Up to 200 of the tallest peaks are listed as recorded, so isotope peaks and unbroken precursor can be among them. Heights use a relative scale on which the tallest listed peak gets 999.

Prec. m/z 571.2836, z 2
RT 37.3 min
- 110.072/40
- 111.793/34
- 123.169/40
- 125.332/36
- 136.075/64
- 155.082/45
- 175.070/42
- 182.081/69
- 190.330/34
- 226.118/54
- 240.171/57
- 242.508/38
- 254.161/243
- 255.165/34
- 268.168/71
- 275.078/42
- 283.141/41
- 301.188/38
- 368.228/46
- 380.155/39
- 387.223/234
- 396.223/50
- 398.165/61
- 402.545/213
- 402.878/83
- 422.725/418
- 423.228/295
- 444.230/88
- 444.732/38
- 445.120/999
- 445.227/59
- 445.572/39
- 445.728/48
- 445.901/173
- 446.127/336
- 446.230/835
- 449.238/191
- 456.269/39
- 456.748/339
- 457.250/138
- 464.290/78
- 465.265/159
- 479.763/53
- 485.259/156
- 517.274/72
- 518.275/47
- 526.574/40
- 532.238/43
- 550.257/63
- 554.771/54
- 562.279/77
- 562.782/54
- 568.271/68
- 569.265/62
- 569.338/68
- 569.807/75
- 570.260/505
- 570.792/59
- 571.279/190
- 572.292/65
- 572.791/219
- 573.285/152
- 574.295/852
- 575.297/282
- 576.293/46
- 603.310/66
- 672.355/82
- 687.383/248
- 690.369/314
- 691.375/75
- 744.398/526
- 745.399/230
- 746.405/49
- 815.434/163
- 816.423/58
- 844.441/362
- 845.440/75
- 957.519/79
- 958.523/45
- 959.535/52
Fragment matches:
446.230: y4
517.274: y5
574.295: y6
687.383: y7
744.398: y8
815.434: y9
456.748: y10^2
485.259: y11^2
398.165: b5
568.271: b7
380.155: b5-H2O
550.257: b7-H2O
562.279: parent-H2O^2
571.279: parent^2
155.082: int. GP
175.070: int. SS
226.118: int. GPA
283.141: int. GPAG
396.223: int. PAGLG
457.250: y10^2+i
518.275: y5+i
562.782: parent-H2O^2+i
575.297: y6+i
745.399: y8+i
746.405: y8+2i
First choice: GDGPAGLGAPSSR
Confidence: 99%
Alternative assignments: -
Modified residues: none
Chemical formula: C46H76N16O18
Calculated monoisotopic mass: 1140.5523 Da
Error: +0.3 ppm
Matched intensity: 40%
Backbone bonds with an ion: 8 of 12
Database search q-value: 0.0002
Protein match: Sodium- and chloride-dependent creatine transporter 1 (Slc6a8, P28570)
Location: 34-46
Species: Rattus norvegicus
Order not fixed by the main ion series: G1-D2, P10-R13

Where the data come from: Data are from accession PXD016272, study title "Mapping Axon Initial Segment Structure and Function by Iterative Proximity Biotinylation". The sample was obtained from Rattus norvegicus. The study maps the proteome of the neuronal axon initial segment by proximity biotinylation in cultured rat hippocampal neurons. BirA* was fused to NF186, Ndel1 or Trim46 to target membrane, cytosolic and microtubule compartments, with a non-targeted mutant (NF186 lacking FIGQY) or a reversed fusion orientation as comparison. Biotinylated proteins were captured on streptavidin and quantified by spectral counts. Biotin-treated DIV14 neurons expressing BirA* fusions; streptavidin bead capture, on-bead reduction, alkylation and trypsin digestion, C18 ZipTip cleanup; nanoLC on 15-cm EasySpray C18, 90-min gradient, Q Exactive Plus data-dependent top-10 HCD, spectral counting. Sample details: strain: Sprague-Dawley; material: primary hippocampal neurons; extract: streptavidin pull-down of biotinylated proteins. Proteolytic enzyme: trypsin. The fragments were produced by HCD.